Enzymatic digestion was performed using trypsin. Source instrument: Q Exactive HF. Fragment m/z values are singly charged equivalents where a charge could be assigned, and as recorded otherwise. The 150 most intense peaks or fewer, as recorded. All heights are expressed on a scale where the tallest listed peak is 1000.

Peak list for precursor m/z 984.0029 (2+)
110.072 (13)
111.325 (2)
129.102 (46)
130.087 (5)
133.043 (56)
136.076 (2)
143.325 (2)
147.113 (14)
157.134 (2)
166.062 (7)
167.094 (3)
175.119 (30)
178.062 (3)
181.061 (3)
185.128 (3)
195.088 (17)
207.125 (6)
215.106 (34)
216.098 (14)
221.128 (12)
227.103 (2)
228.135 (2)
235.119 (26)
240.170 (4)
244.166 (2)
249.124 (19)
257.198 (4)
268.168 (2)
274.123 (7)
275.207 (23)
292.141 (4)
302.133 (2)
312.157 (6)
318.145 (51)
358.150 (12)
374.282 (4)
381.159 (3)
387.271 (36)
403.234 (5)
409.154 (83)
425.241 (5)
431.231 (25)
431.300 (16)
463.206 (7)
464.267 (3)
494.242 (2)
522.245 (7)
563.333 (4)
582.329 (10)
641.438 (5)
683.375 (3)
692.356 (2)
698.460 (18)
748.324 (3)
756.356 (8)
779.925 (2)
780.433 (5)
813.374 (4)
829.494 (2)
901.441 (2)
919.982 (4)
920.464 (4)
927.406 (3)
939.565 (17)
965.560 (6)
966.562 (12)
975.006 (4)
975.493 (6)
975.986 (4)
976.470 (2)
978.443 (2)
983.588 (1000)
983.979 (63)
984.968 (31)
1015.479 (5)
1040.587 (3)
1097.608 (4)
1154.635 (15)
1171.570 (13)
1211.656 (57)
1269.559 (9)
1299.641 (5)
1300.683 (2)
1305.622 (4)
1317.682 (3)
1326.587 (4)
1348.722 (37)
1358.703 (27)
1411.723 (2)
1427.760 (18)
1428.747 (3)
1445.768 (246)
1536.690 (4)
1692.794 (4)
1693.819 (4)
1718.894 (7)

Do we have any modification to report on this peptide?
Yes. Modification(s): carbamidomethylation on C3.

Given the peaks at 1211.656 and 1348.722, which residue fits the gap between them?
Observed 137.066, residue mass 137.059, matched to histidine (H).

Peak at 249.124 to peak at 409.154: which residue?
Gap 160.030: cysteine (C) with carbamidomethylation, residue mass 160.031.

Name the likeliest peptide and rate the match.
TFC(+57.02)IPHGGGGPGMGPIGVKK
How sure: firm, 99%

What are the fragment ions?
y16: 1445.768
b3: 409.154
y14: 1211.656
C(cam) immonium: 133.043
y1-H2O: 129.102
y15: 1348.722
int. PH: 235.119
y2: 275.207
b2: 249.124
y7: 698.460
int. HG: 195.088
y4: 431.300
y13: 1154.635
y1: 147.113
H immonium: 110.072
a2: 221.128
y10-NH3: 966.562
b13: 1269.559
b6: 756.356
y18: 1718.894
int. PHGGGG: 463.206
b4: 522.245
int. C(+57.02)I: 274.123
parent-NH3++: 975.493
int. PH-CO: 207.125
y1-NH3: 130.087
y6: 641.438
parent-NH3++ M+1: 975.986
y12: 1097.608
b14: 1326.587
y2-H2O: 257.198
parent-H2O++: 975.006
b7: 813.374
y3: 374.282
b16: 1536.690
int. PHG: 292.141
b18: 1692.794
a3: 381.159
b9: 927.406
int. HG-CO: 167.094
y11: 1040.587
y17++: 779.925
int. GPI: 268.168
y8: 829.494
a4: 494.242

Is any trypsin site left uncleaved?
1; cleavage was missed after K19.

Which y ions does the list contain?
y1, y2, y3, y4, y6, y7, y8, y11, y12, y13, y14, y15, y16, y17 and y18.

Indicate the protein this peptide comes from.
Glycine cleavage system P protein (LOC100845191, I1HQW3), residues 767 to 786.